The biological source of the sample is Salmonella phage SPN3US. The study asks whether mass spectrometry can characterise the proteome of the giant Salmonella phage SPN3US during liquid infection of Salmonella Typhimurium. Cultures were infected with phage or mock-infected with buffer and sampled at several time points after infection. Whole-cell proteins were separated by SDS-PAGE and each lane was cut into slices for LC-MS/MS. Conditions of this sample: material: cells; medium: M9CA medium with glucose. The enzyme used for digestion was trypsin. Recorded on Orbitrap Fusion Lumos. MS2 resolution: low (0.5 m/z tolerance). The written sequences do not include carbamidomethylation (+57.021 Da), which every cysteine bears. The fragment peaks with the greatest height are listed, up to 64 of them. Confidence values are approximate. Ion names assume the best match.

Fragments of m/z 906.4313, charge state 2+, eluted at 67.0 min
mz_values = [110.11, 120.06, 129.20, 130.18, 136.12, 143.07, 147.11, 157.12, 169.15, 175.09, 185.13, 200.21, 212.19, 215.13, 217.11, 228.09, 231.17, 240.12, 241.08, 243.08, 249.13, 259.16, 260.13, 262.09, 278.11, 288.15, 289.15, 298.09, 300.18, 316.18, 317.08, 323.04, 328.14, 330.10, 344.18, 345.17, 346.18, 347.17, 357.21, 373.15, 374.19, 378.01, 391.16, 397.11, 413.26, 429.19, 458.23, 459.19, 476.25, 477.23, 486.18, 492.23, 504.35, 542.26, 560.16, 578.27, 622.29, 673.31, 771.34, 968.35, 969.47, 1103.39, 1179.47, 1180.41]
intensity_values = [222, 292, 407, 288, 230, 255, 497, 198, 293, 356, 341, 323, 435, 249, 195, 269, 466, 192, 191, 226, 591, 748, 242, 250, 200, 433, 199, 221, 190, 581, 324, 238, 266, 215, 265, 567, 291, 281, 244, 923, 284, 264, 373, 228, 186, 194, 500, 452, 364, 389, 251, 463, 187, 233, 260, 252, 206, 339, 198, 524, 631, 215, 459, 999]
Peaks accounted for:
147.11	y1
278.11	y2
492.23	y4
968.35	y8
1179.47	y10
504.35	b5
259.16	b2-H2O
316.18	b3-H2O
486.18	b5-H2O
249.13	a2
373.15	y3-H2O or b4-H2O
391.16	y3 or b4
120.06	imm. F
136.12	imm. Y
Peptide candidates:
* EFGGIEPNPSYETLMK	very high
Elemental formula: C81H122N18O27S | Monoisotopic mass: 1810.8448 Da | Share of listed intensity explained: 29% | Observed mass: 1810.848 Da | Order taken from the database: E1-I5, P7-N8, P9-E12, T13-L14